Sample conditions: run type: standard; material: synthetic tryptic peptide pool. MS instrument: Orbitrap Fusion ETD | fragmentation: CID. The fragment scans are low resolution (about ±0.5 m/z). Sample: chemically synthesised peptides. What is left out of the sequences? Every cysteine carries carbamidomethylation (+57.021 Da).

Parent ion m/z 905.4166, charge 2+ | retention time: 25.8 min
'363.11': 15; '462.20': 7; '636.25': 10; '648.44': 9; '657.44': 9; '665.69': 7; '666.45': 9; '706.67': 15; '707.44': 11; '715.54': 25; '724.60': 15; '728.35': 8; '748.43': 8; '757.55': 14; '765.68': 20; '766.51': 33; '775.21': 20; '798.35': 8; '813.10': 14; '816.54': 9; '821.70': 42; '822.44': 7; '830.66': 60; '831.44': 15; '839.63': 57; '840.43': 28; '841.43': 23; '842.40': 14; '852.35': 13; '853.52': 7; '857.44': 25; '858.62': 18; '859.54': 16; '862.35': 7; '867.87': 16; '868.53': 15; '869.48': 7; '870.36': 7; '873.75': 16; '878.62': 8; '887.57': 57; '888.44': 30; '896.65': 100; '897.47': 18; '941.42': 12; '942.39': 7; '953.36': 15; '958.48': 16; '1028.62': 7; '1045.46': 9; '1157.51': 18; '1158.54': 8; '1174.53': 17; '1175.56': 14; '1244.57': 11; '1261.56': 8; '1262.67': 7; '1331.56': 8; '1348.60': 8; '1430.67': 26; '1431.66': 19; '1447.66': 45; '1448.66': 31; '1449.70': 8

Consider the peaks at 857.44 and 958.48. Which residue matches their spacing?
Spacing 101.04 -> threonine (T), residue mass 101.05.

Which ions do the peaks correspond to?
363.11 -> y4; 462.20 -> y5 +V; 636.25 -> y7 +SS; 852.35 -> y9 +SE; 953.36 -> y10 +T; 813.10 -> y15²⁺; 728.35 -> b6; 857.44 -> b7 +E; 958.48 -> b8 +T; 1045.46 -> b9 +S; 1174.53 -> b10 +E; 1261.56 -> b11 +S; 1348.60 -> b12 +S; 1447.66 -> b13 +V; 839.63 -> b15²⁺ +TE; 867.87 -> b16²⁺ +G; 941.42 -> b8-NH3; 1028.62 -> b9-NH3; 1157.51 -> b10-NH3; 1244.57 -> b11-NH3; 1331.56 -> b12-NH3; 1430.67 -> b13-NH3; 896.65 -> parent-H2O²⁺; 853.52 -> y9 13C; 942.39 -> b8-NH3 13C; 1158.54 -> b10-NH3 13C; 1175.56 -> b10 13C; 1262.67 -> b11 13C; 1431.66 -> b13-NH3 13C; 1448.66 -> b13 13C

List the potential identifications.
QGICRLETSESSVTEGG 0.99

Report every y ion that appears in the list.
y4, y5, y7, y9, y10 and y15.

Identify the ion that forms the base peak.
Peak at m/z 896.65, assigned parent-H2O²⁺: the whole peptide after loss of water.

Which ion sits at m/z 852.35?
The signal at m/z 852.35 is annotated y9: the last 9 residues (SESSVTEGG), charge 1+.